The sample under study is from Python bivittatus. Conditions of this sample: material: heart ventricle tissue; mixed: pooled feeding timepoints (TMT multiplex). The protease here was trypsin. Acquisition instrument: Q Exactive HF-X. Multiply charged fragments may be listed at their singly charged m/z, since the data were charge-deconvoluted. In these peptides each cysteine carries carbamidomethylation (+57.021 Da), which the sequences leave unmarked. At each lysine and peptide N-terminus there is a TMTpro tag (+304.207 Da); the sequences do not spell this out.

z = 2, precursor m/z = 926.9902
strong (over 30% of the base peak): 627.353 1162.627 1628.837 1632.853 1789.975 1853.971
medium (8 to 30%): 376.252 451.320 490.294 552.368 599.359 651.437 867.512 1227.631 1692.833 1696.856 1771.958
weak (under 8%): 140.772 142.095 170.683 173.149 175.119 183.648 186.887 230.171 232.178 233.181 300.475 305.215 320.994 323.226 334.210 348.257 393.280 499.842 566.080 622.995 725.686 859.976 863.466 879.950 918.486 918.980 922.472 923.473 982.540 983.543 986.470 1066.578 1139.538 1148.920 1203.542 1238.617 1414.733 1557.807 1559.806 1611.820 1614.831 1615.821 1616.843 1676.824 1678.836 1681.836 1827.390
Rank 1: ANHPM[Oxidation]DSEVTK (very strong)
Mods: oxidation on M5; Molecular formula: C66[13C]14H131N17[15N]4O26S; Observed mass: 1851.966 Da; Order taken from the database: P4-M5, S7-E8
Explained peaks: 305.215 = whole tag, 348.257 = a1, 376.252 = b1, 451.320 = y1, 490.294 = b2, 552.368 = y2, 599.359 = a3, 627.353 = b3, 651.437 = y3, 867.512 = y5, 918.486 = precursor-NH3²⁺, 922.472 = b6-CH4SO, 982.540 = y6, 986.470 = b6, 1162.627 = y8-CH4SO